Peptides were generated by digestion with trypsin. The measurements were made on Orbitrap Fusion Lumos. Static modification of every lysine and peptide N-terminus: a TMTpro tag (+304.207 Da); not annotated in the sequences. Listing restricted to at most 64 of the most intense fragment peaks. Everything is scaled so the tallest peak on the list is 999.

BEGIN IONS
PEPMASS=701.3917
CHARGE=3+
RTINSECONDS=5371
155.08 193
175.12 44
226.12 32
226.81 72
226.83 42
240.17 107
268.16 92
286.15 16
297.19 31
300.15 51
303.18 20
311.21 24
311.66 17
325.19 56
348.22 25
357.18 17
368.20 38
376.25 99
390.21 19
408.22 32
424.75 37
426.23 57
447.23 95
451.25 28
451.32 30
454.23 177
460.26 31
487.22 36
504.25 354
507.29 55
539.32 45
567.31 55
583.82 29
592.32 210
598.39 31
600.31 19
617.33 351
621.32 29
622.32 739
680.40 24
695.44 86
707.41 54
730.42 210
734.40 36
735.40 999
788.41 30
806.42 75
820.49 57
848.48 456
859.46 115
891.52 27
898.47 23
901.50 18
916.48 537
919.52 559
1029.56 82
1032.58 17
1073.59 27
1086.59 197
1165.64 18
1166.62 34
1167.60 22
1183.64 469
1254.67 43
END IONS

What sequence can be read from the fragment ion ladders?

For precursor m/z 701.3917 and charge 3+: neutral mass 2101.153 Da.

Starting from water plus a proton (19.018), the y series reads from the C-terminus:
y1 175.12: +156.10 = R
y2 303.18: +128.06 = Q
y3 390.21: +87.03 = S
y4 447.23: +57.02 = G
y5 504.25: +57.02 = G
y6 617.33: +113.08 = L/I
y7 730.42: +113.09 = L/I
y8 859.46: +129.04 = E
y9 916.48: +57.02 = G
y10 1029.56: +113.08 = L/I
y11 1086.59: +57.03 = G
y12 1183.64: +97.05 = P
y13 1254.67: +71.03 = A
Last y ion to MH+: 847.49 = an unresolved gap

From the N-terminus, the b series, with one proton (1.007) as its origin:
b1 376.25: +375.24 = A with the terminal +304.21
b2 507.29: +131.04 = M
b3 622.32: +115.03 = D
b4 735.40: +113.08 = L/I
b5 848.48: +113.08 = L/I
b6 919.52: +71.04 = A
b8 1073.59: +154.07 = tentatively G + P, order unknown

The matched peptide is AMDLLAPGIGEIIGGSQR, calculated mass 2101.153 Da. Note that the steps do not separate L from I.

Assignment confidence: 99%
Peaks accounted for: y1 175.12, y2 303.18, y3 390.21, y4 447.23, y5 504.25, y6 617.33, y7 730.42, y8 859.46, y9 916.48, y10 1029.56, y11 1086.59, y12 1183.64, y12++ 592.32, y13 1254.67, b1 376.25, b2 507.29, b3 622.32, b4 735.40, b5 848.48, b6 919.52, b8 1073.59, y2-NH3 286.15, y5-NH3 487.22, y6-NH3 600.31, y9-H2O 898.47, y12-H2O 1165.64, y12-NH3 1166.62, a4 707.41, a5 820.49, a6 891.52, internal-PG 155.08, internal-APG 226.12, internal-PGI 268.16, internal-IGE 300.15, internal-PGIG 325.19, internal-GIGE 357.18, internal-PGIGE 454.23, internal-PGIGEI 567.31